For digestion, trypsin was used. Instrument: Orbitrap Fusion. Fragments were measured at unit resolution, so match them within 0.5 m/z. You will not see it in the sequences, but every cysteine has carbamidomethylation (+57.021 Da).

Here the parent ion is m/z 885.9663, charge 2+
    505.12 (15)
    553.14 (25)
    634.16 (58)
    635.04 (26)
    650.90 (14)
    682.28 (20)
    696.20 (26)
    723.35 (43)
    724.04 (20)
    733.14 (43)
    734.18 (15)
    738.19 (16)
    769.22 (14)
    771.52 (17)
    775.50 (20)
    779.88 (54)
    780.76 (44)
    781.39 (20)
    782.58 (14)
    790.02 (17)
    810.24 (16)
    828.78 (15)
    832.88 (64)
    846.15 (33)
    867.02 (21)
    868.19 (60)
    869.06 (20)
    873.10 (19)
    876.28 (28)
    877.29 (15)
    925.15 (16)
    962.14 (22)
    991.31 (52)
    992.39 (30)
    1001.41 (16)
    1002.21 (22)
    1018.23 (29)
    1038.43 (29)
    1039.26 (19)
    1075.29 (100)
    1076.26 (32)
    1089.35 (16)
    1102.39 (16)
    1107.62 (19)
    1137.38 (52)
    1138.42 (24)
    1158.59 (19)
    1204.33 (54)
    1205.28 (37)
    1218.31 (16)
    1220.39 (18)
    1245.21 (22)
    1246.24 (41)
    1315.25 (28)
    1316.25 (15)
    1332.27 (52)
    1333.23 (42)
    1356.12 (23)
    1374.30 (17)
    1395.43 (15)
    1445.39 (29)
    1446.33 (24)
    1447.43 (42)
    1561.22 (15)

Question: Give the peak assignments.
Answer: y4+ (505.12) | y5+ (634.16) | y5+ M+1 (635.04) | b6+ (696.20) | y13++ (723.35) | y6+ (733.14) | y6+ M+1 (734.18) | y14++ (779.88) | b8+ (810.24) | y7+ (846.15) | b9+ (925.15) | y9+ (1018.23) | b10+ (1038.43) | b10+ M+1 (1039.26) | y10+ (1075.29) | y10+ M+1 (1076.26) | b11+ (1137.38) | b11+ M+1 (1138.42) | y11+ (1204.33) | y11+ M+1 (1205.28) | y12+ (1332.27) | y12+ M+1 (1333.23) | y13+ (1445.39) | y13+ M+1 (1446.33)

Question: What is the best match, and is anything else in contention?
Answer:
- LVLIQEGGDIVEQSDR (0.99)

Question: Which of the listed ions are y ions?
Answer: y4, y5, y6, y7, y9, y10, y11, y12, y13 and y14.

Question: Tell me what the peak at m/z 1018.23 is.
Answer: The peak at m/z 1018.23 is the ion y9+, which here means the last 9 residues (GDIVEQSDR), charge 1+.

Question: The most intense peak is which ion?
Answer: m/z 1075.29 = y10+; the last 10 residues (GGDIVEQSDR), charge 1+.